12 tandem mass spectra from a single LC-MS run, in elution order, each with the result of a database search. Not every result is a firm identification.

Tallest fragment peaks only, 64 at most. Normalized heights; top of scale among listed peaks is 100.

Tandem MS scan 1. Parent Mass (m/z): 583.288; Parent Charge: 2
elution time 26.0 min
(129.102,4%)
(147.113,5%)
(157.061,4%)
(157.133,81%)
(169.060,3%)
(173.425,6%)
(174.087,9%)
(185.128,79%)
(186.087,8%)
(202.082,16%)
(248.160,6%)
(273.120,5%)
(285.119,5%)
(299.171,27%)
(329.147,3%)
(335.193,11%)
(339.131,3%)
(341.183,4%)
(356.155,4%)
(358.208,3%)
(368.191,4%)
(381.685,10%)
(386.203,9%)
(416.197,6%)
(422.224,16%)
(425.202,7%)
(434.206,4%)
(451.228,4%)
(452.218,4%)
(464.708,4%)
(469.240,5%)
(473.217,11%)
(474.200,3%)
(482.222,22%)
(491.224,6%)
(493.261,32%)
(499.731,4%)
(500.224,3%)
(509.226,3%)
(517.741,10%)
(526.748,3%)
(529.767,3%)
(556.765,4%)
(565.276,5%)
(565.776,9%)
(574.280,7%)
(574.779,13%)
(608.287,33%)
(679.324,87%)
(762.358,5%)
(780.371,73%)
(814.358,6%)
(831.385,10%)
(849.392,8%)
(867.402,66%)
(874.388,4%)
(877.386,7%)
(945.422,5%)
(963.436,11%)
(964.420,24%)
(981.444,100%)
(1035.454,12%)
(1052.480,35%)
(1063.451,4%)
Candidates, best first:
* LANSTADASSTK: 0.99
Mods: none | Formula: C46H80N14O21 | Calculated monoisotopic mass: 1164.5622 Da | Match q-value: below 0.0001 | From protein: Cysteine--tRNA ligase (cysS, A0ABV2G3A3) | Protein positions: 381-392 | Taxon: Enterocloster citroniae | Residues the ladder does not order: none
Peak labels: y1+ = 147.113 | y2+ = 248.160 | y3+ = 335.193 | y4+ = 422.224 | y5+ = 493.261 | y6+ = 608.287 | y7+ = 679.324 | y8+ = 780.371 | y9+ = 867.402 | y9++ = 434.206 | y10+ = 981.444 | y10++ = 491.224 | y11+ = 1052.480 | y11++ = 526.748 | b2+ = 185.128 | b3+ = 299.171 | b4+ = 386.203 | b9+ = 831.385 | y1-H2O+ = 129.102 | y8-H2O+ = 762.358 | y8-H2O++ = 381.685 | y9-H2O+ = 849.392 | y9-H2O++ = 425.202 | y10-H2O+ = 963.436 | y10-NH3+ = 964.420 | y10-H2O++ = 482.222 | y11-NH3+ = 1035.454 | y11-H2O++ = 517.741 | b4-H2O+ = 368.191 | b5-H2O+ = 469.240 | b9-NH3+ = 814.358 | a2+ = 157.133 | a4+ = 358.208 | p-H2O++ = 574.280 | p-NH3++ = 574.779 | internal NS-CO = 174.087 | internal AN = 186.087 | internal NS = 202.082 | internal ANS = 273.120

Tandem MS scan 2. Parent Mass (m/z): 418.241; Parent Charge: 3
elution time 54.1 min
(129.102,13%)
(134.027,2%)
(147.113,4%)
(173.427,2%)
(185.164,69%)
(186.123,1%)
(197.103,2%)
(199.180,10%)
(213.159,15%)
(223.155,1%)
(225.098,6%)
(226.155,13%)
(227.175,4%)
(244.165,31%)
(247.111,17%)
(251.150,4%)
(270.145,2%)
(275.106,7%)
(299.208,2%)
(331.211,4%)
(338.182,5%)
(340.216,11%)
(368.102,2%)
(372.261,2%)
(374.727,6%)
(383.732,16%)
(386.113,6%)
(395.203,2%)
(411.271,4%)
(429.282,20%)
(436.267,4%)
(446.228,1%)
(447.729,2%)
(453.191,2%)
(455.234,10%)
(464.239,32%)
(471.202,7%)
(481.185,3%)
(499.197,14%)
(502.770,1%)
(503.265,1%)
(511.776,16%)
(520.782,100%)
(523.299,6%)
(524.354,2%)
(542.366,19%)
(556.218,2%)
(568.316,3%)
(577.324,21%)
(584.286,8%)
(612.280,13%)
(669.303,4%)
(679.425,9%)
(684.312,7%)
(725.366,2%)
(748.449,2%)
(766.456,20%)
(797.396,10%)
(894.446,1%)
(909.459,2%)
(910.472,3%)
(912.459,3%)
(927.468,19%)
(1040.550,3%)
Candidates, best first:
* VILC[+58.0055]SHLGKPK: 0.90
Peak labels: y1+ = 147.113 | y2+ = 244.165 | y3+ = 372.261 | y4+ = 429.282 | y5+ = 542.366 | y6+ = 679.425 | y6++ = 340.216 | y7+ = 766.456 | y7++ = 383.732 | y8+ = 927.468 | y8++ = 464.239 | y9+ = 1040.550 | y9++ = 520.782 | y10++ = 577.324 | b2+ = 213.159 | y1-H2O+ = 129.102 | y2-H2O+ = 226.155 | y4-H2O+ = 411.271 | y7-H2O+ = 748.449 | y7-H2O++ = 374.727 | y8-H2O+ = 909.459 | y8-H2O++ = 455.234 | y9-H2O++ = 511.776 | y10-H2O++ = 568.316 | a2+ = 185.164 | internal GK = 186.123 | internal SH-CO = 197.103 | internal IL-CO = 199.180 | internal HL-CO = 223.155 | internal SH = 225.098 | internal IL = 227.175 | internal LC[+58.0055]-CO = 247.111 | internal HL = 251.150 | internal LC[+58.0055] = 275.106 | internal LGK = 299.208 | internal SHL = 338.182 | internal C[+58.0055]SH-H2O = 368.102 | internal C[+58.0055]SH = 386.113 | internal SHLG = 395.203 | internal HLGK = 436.267 | internal LC[+58.0055]SH = 499.197

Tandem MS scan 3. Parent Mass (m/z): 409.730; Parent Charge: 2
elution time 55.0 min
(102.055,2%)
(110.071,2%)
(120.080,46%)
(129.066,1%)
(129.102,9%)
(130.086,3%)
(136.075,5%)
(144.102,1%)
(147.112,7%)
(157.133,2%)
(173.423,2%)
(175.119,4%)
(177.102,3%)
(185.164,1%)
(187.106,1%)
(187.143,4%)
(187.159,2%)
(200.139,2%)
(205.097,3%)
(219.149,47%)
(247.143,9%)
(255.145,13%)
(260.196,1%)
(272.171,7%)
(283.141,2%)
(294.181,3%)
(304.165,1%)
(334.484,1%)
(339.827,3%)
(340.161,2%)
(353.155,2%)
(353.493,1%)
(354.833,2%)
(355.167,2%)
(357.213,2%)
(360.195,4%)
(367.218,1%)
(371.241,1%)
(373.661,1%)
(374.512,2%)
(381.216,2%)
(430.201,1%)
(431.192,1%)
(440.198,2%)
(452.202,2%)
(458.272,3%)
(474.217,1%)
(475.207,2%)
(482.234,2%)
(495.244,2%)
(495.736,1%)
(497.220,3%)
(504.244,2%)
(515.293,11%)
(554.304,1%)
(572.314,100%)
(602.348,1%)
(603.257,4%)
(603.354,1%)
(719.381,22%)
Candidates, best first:
* VFGGSVPR: 0.99
Mods: none | Formula: C37H59N11O10 | Calculated monoisotopic mass: 817.4446 Da | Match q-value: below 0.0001 | From protein: Elongation factor G (ABID13_001107, A0A3E2VL23) | Protein positions: 528-535 | Taxon: Enterocloster citroniae | Residues the ladder does not order: none
Peak labels: y1+ = 175.119 | y2+ = 272.171 | y3+ = 371.241 | y4+ = 458.272 | y5+ = 515.293 | y6+ = 572.314 | y7+ = 719.381 | y7++ = 360.195 | b2+ = 247.143 | b3+ = 304.165 | y2-NH3+ = 255.145 | y6-H2O+ = 554.304 | a2+ = 219.149 | internal FG-CO = 177.102 | internal SV = 187.106 | internal FG = 205.097 | F immonium = 120.080

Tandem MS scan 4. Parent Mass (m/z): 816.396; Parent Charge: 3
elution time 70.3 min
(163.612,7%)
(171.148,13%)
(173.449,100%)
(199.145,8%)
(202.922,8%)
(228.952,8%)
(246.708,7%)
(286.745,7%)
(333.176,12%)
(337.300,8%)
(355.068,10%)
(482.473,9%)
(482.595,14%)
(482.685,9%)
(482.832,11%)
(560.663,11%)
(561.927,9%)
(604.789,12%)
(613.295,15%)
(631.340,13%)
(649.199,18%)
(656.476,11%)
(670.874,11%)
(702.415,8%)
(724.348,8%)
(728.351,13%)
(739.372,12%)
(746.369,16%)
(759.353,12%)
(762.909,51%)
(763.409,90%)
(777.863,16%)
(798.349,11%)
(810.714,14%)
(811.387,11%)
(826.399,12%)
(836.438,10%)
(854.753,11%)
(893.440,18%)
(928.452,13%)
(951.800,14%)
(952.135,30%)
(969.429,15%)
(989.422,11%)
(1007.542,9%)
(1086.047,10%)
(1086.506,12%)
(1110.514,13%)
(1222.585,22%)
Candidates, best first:
* KVSHDDDATKQSELFDNAIADK: 0.90
Mods: none | Formula: C103H163N29O40 | Calculated monoisotopic mass: 2446.1612 Da | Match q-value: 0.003 | From protein: D-ribose ABC transporter substrate-binding protein (WMQ36_02005, A0ABV1D021) | Protein positions: 109-130 | Taxon: Enterocloster hominis | Residues the ladder does not order: K1-V2, S3-T9, K10-Q11, S12-L14, N17-I19, A20-K22
Peak labels: y3+ = 333.176 | y6+ = 631.340 | y7+ = 746.369 | y8+ = 893.440 | y11+ = 1222.585 | y20++ = 1110.514 | b9+ = 969.429 | b11++ = 613.295 | b14++ = 777.863 | y7-H2O+ = 728.351 | b11-NH3++ = 604.789 | p-NH3+++ = 810.714

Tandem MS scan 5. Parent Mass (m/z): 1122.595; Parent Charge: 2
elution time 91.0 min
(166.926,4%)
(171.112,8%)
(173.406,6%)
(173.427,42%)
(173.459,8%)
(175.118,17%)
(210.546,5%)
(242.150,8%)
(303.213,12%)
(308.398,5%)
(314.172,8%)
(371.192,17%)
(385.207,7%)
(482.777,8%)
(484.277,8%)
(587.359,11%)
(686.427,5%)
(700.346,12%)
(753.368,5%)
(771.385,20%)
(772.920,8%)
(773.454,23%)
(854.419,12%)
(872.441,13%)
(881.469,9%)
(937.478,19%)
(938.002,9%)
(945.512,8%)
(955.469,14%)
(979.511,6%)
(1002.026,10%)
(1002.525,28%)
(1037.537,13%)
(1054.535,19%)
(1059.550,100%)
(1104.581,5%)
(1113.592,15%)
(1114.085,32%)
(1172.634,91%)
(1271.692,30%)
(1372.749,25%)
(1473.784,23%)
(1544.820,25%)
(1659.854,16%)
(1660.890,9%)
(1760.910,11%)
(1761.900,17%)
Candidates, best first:
* AVAELTDATTVIGGGDSVNAVKR: 0.99
Mods: none | Formula: C94H162N28O35 | Calculated monoisotopic mass: 2243.1757 Da | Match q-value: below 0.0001 | From protein: Phosphoglycerate kinase (pgk, A0ABV1D829) | Protein positions: 347-369 | Taxon: Enterocloster hominis | Residues the ladder does not order: A1-V2, G15-D16, N19-V21
Peak labels: y1+ = 175.118 | y2+ = 303.213 | y5+ = 587.359 | y6+ = 686.427 | y7+ = 773.454 | y9+ = 945.512 | y10+ = 1002.525 | y11+ = 1059.550 | y12+ = 1172.634 | y13+ = 1271.692 | y14+ = 1372.749 | y15+ = 1473.784 | y16+ = 1544.820 | y16++ = 772.920 | y17+ = 1659.854 | y18+ = 1760.910 | y20++ = 1002.026 | y21++ = 1037.537 | b2+ = 171.112 | b3+ = 242.150 | b4+ = 371.192 | b5+ = 484.277 | b7+ = 700.346 | b8+ = 771.385 | b9+ = 872.441 | b8-H2O+ = 753.368 | b9-H2O+ = 854.419 | b10-H2O+ = 955.469 | b11-H2O+ = 1054.535 | p-H2O++ = 1113.592 | p-NH3++ = 1114.085 | internal AEL = 314.172 | y18+ 13C = 1761.900

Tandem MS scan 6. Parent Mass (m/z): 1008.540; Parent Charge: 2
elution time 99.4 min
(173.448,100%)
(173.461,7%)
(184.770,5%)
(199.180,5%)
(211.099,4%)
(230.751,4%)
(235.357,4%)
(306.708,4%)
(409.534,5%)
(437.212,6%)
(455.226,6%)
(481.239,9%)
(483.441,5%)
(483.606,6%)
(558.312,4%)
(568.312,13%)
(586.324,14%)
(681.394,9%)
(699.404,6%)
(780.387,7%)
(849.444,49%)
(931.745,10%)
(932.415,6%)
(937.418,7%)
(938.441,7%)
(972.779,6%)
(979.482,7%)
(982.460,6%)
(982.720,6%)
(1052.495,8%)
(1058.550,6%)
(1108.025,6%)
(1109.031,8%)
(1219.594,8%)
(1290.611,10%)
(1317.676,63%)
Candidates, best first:
* IIGSGSALPNTGVPGTIGGYGK: 0.60
* other: 0.40
Peak labels: y5+ = 481.239 | y9+ = 849.444 | y14+ = 1317.676 | b8+ = 699.404 | b7-H2O+ = 568.312 | b8-H2O+ = 681.394 | a2+ = 199.180

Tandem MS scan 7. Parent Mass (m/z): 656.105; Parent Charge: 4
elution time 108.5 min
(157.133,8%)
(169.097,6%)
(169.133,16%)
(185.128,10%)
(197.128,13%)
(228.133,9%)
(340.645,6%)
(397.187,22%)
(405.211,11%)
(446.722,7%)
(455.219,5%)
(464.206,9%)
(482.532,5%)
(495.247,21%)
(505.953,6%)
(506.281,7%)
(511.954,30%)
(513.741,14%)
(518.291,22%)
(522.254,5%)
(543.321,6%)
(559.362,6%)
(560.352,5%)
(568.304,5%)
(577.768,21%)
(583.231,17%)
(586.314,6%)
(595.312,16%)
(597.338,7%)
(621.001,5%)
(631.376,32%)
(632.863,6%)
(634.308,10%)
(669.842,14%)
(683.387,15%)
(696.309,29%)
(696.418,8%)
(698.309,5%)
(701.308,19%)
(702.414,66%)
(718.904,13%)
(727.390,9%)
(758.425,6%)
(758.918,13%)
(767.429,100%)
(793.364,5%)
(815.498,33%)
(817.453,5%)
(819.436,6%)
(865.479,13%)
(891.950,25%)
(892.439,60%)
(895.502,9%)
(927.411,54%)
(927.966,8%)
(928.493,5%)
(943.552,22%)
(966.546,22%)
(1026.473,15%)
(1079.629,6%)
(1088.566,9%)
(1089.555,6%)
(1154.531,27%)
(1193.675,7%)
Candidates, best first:
* C[+58.0055]QHGVIPVPVPATANIAQAHGLTLR: 0.90
From protein: Putative TIGR00299 family protein (CLOSTASPAR_05203, C0D7F6) | Protein positions: 70-94 | Taxon: [Clostridium] asparagiforme
Peak labels: y5+ = 559.362 | y6+ = 696.418 | y8+ = 895.502 | y9+ = 966.546 | y10+ = 1079.629 | y11+ = 1193.675 | y11++ = 597.338 | y12++ = 632.863 | y13++ = 683.387 | y14++ = 718.904 | y15++ = 767.429 | y15+++ = 511.954 | y17++ = 865.479 | b5+ = 583.231 | b6+ = 696.309 | b7+ = 793.364 | b7++ = 397.187 | b8+ = 892.439 | b8++ = 446.722 | b9++ = 495.247 | b10+ = 1088.566 | b18++ = 927.966 | y15-H2O++ = 758.425 | y15-NH3++ = 758.918 | b16-H2O++ = 819.436 | internal IA-CO = 157.133 | internal PA = 169.097 | internal PV-CO = 169.133 | internal IA = 185.128 | internal PV = 197.128 | internal NI = 228.133

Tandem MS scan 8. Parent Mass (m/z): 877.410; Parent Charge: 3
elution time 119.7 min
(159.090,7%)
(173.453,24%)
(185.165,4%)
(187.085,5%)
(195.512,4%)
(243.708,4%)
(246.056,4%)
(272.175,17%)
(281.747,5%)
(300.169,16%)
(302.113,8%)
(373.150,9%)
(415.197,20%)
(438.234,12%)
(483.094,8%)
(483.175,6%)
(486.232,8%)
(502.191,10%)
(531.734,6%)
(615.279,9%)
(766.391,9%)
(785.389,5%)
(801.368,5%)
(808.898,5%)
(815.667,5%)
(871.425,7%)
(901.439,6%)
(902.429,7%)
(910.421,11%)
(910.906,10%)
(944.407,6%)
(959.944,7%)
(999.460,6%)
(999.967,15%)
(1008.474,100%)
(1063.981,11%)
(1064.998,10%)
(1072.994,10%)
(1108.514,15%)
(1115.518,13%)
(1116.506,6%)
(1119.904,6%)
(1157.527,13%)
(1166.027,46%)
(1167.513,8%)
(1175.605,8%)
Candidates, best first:
* IWDAEPVNTFNLDSFDRGDYQK: 0.90
Mods: none | Formula: C118H168N30O39 | Calculated monoisotopic mass: 2629.2085 Da | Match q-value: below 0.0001 | Residues the ladder does not order: I1-W2, N8-D13, S14-D16, R17-D19, Y20-K22
Peak labels: y3+ = 438.234 | y6+ = 766.391 | y9+ = 1115.518 | y15++ = 910.421 | y16++ = 959.944 | y17++ = 1008.474 | y18++ = 1072.994 | y19++ = 1108.514 | y20++ = 1166.027 | b2+ = 300.169 | b3+ = 415.197 | b4+ = 486.232 | b5+ = 615.279 | y17-H2O++ = 999.460 | y17-NH3++ = 999.967 | y18-H2O++ = 1063.981 | y20-NH3++ = 1157.527 | a2+ = 272.175 | internal WD = 302.113 | internal WDA = 373.150 | internal WDAE = 502.191 | W immonium = 159.090

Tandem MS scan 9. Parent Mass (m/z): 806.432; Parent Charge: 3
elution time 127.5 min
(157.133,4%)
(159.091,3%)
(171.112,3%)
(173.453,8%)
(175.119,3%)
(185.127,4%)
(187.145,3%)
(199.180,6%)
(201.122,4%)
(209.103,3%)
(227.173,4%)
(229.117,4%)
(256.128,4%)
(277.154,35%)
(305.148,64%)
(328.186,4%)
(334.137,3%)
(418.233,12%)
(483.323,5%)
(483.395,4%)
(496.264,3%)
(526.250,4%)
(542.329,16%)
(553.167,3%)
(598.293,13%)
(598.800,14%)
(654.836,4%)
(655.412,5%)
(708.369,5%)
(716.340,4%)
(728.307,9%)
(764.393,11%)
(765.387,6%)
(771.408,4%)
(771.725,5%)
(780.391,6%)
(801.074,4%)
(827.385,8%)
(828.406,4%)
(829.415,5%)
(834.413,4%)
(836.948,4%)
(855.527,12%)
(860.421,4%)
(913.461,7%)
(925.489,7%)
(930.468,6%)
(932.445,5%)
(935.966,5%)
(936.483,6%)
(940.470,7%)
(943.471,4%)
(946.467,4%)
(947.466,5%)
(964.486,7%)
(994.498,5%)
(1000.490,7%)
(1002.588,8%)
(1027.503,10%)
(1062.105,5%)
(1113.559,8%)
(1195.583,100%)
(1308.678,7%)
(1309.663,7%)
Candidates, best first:
* LPFRDAQDGISNTFSIIPGALGK: 0.90
Mods: none | Formula: C109H173N29O33 | Calculated monoisotopic mass: 2416.2751 Da | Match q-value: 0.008 | Residues the ladder does not order: L1-D8, S11-T13, S15-I16, P18-K23
Peak labels: y6+ = 542.329 | y7+ = 655.412 | y9+ = 855.527 | y10+ = 1002.588 | b8+ = 943.471 | b9+ = 1000.490 | b10+ = 1113.559

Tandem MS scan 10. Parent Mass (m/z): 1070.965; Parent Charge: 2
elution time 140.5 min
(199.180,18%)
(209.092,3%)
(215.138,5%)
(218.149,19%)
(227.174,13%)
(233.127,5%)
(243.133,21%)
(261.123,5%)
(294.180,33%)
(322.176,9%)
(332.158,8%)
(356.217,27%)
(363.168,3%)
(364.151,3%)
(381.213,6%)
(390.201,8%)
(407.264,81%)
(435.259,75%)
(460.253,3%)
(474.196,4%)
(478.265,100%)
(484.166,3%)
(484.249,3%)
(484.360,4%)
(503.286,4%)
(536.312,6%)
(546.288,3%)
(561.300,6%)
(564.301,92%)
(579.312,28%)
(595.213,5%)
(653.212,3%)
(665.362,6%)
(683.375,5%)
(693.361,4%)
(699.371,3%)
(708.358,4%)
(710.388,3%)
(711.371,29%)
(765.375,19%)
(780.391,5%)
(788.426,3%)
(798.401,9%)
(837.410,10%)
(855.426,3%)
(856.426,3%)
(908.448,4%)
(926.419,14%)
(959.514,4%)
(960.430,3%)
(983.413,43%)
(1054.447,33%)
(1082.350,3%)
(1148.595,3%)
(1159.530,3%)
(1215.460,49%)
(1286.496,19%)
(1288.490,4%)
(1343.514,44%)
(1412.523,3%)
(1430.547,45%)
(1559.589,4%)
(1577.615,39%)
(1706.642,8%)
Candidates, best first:
* [-17.0265]-QPLLEFSGAC[+58.0055]AGC[+58.0055]GETPYAK: 0.90
Peak labels: y2+ = 218.149 | y3+ = 381.213 | y4+ = 478.265 | y5+ = 579.312 | y6+ = 708.358 | y7+ = 765.375 | y9+ = 983.413 | y10+ = 1054.447 | y11+ = 1215.460 | y12+ = 1286.496 | y13+ = 1343.514 | y14+ = 1430.547 | y15+ = 1577.615 | b2+ = 209.092 | b3+ = 322.176 | b4+ = 435.259 | b5+ = 564.301 | b6+ = 711.371 | b7+ = 798.401 | b8+ = 855.426 | y4-H2O+ = 460.253 | y5-H2O+ = 561.300 | b5-H2O+ = 546.288 | b6-H2O+ = 693.361 | b7-H2O+ = 780.391 | b8-H2O+ = 837.410 | b9-H2O+ = 908.448 | a3+ = 294.180 | a4+ = 407.264 | a6+ = 683.375 | internal LL-CO = 199.180 | internal LE-CO = 215.138 | internal LL = 227.174 | internal PY-CO = 233.127 | internal LE = 243.133 | internal PY = 261.123 | internal PYA = 332.158 | internal LLE = 356.217 | internal FSGA = 363.168 | internal EFS = 364.151 | internal LEF = 390.201 | internal LLEF = 503.286 | b8+ 13C = 856.426

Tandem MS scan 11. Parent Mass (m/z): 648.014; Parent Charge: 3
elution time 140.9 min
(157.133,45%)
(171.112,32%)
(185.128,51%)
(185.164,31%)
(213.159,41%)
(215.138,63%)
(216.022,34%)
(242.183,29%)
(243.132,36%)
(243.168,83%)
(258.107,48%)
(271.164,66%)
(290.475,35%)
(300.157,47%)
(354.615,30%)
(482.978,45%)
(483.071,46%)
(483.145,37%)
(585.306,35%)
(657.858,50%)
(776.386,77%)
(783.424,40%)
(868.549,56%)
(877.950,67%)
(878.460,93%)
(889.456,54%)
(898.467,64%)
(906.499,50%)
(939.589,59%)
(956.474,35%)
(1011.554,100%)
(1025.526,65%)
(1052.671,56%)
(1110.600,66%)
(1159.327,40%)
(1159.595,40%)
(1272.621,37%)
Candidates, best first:
* AVQESLGFVLDSLEHGLK: 0.90
Mods: none | Formula: C87H140N22O28 | Calculated monoisotopic mass: 1941.0207 Da | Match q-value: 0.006 | From protein: Molybdenum cofactor synthesis domain protein (CLOSTASPAR_03405, C0D2B6) | Protein positions: 243-260 | Taxon: [Clostridium] asparagiforme | Residues the ladder does not order: A1-V2, Q3-L6, G7-F8, S12-K18
Peak labels: y7+ = 783.424 | y8+ = 898.467 | y9+ = 1011.554 | y10+ = 1110.600 | y12++ = 657.858 | b2+ = 171.112 | b11+ = 1159.595 | y2-NH3+ = 243.168 | y16-NH3++ = 877.950 | b17-H2O++ = 889.456

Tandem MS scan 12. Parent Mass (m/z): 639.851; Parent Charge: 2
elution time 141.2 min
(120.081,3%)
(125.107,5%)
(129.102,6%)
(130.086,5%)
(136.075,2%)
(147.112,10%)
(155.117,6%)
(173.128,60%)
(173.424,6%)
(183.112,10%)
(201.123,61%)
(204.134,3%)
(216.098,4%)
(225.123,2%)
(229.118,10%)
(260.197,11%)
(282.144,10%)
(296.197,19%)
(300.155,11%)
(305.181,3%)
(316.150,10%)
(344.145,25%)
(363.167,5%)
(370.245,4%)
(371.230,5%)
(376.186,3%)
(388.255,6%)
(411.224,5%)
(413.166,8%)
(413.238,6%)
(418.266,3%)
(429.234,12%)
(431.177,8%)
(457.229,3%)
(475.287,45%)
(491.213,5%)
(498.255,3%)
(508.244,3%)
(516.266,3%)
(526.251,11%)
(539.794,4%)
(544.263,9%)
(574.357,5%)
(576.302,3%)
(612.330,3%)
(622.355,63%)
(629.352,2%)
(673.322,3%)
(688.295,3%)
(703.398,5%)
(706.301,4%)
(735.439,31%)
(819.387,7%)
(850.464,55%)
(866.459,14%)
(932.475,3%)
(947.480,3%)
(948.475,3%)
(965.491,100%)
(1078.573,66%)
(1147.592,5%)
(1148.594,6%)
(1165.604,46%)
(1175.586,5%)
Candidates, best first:
* LSLDDLFSQIK: 0.99
Mods: none | Formula: C58H95N13O19 | Calculated monoisotopic mass: 1277.6867 Da | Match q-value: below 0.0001 | Residues the ladder does not order: none
Peak labels: y1+ = 147.112 | y2+ = 260.197 | y3+ = 388.255 | y4+ = 475.287 | y5+ = 622.355 | y6+ = 735.439 | y7+ = 850.464 | y8+ = 965.491 | y9+ = 1078.573 | y9++ = 539.794 | y10+ = 1165.604 | b2+ = 201.123 | b4+ = 429.234 | b5+ = 544.263 | y1-H2O+ = 129.102 | y1-NH3+ = 130.086 | y3-H2O+ = 370.245 | y3-NH3+ = 371.230 | y8-H2O+ = 947.480 | y8-NH3+ = 948.475 | y10-H2O+ = 1147.592 | b2-H2O+ = 183.112 | b3-H2O+ = 296.197 | b4-H2O+ = 411.224 | b5-H2O+ = 526.251 | a2+ = 173.128 | a5+ = 516.266 | internal SQ = 216.098 | internal LD = 229.118 | internal SLD = 316.150 | internal LDD = 344.145 | internal FSQ = 363.167 | internal DLF = 376.186 | internal SLDD = 431.177 | internal LDDL = 457.229 | internal DDLF = 491.213 | F immonium = 120.081 | y10-H2O+ 13C = 1148.594

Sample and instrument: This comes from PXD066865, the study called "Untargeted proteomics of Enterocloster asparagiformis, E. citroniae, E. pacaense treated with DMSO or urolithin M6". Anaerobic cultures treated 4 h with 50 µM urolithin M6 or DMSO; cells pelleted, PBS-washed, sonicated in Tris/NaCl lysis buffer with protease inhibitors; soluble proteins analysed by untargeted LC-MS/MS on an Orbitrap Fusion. The sample: material: cell lysate; treatment: vehicle (DMSO); time: 4 h. The digestion used trypsin. Data were collected on Orbitrap Fusion.